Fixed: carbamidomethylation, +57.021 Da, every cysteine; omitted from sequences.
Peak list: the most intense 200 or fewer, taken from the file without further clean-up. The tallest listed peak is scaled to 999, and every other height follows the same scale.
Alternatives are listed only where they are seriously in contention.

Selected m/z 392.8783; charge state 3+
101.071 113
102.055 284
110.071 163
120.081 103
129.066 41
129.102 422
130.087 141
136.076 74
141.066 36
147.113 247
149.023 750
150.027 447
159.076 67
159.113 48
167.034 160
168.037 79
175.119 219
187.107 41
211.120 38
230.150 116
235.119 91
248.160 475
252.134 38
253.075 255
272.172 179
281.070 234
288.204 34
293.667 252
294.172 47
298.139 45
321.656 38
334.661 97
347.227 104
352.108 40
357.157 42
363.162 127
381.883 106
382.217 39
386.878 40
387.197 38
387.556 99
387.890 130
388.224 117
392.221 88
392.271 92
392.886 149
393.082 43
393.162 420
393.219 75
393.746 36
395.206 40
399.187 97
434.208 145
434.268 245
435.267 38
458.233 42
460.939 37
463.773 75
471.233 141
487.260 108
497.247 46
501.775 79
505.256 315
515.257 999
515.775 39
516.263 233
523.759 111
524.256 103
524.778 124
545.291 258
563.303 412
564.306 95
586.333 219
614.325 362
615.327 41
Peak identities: 147.11 y1 +K, 248.16 y2 +T, 347.23 y3 +V, 563.30 y5 +ES, 458.23 b4, 515.26 b5 +G, 614.33 b6 +V, 129.10 y1-18, 130.09 y1-17, 230.15 y2-18, 545.29 y5-18, 211.12 b2-17, 497.25 b5-18, 487.26 a5, 586.33 a6, 386.88 prec-18(3+), 387.20 internal RET, 102.06 immonium E, 516.26 b5 iso1, 564.31 y5 iso1, 615.33 b6 iso1
Top hit: ARETGVESVTK (confidence 99%)
Modified residues: none
Elemental formula: C48H85N15O19
Calculated mass: 1175.6146 Da
Share of listed intensity explained: 41%
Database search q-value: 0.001
Neutral mass: 1175.613 Da
Stretches of unproven order: A1-T4, E7-S8

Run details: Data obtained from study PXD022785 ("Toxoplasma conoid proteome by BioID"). The sample derives from Toxoplasma gondii RH. Experimental condition: strain: RH Δku80 TATi; material: tachyzoites; treatment: biotin; dose: 150 µM; time: 24 h; medium: ED1 medium in human foreskin fibroblasts; extract: streptavidin pulldown. The digestion used trypsin. The instrument in this experiment was Q Exactive.